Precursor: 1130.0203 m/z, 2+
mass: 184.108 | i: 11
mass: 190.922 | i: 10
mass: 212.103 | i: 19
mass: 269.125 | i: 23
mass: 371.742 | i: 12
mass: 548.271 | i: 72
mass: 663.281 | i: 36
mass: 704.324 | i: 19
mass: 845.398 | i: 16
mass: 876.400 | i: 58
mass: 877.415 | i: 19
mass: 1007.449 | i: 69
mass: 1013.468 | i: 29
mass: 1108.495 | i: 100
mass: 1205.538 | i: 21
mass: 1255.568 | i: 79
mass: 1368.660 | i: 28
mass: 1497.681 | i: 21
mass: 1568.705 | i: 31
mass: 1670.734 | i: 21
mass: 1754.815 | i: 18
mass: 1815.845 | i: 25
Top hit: FSPNGSTAEIFTMNVDGSEQK - 0.90
PTMs: none; Chemical formula: C96H147N25O36S; Calculated mass: 2258.0161 Da; Precursor mass error: +4.4 ppm; Intensity explained: 69%; Bonds covered: 8 of 20; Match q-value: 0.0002; Protein match: Component of the Tol biopolymer transport system (Bd2053, Q6MLF8); Position in protein: 263-283; Species: Bdellovibrio bacteriovorus; Measured neutral mass: 2258.026 Da
Peak labels:
- 184.108: PN-CO internal
- 212.103: PN internal
- 269.125: PNG internal
- 548.271: y5
- 876.400: y8
- 1007.449: y9
- 1108.495: y10
- 1255.568: y11
- 1368.660: y12
- 1497.681: b14
- 1568.705: y14

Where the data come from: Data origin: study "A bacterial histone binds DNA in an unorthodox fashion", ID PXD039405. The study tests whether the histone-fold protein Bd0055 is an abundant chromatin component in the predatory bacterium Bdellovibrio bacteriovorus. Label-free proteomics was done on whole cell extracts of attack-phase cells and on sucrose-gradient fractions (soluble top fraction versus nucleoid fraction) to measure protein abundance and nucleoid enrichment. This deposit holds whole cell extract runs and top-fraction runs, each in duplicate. Sample conditions: organism: Bdellovibrio bacteriovorus; material: cells; extract: whole cell extract; method: Q Exactive, HCD, 120 min gradient. The proteins underwent trypsin digestion. Precursors were fragmented using HCD.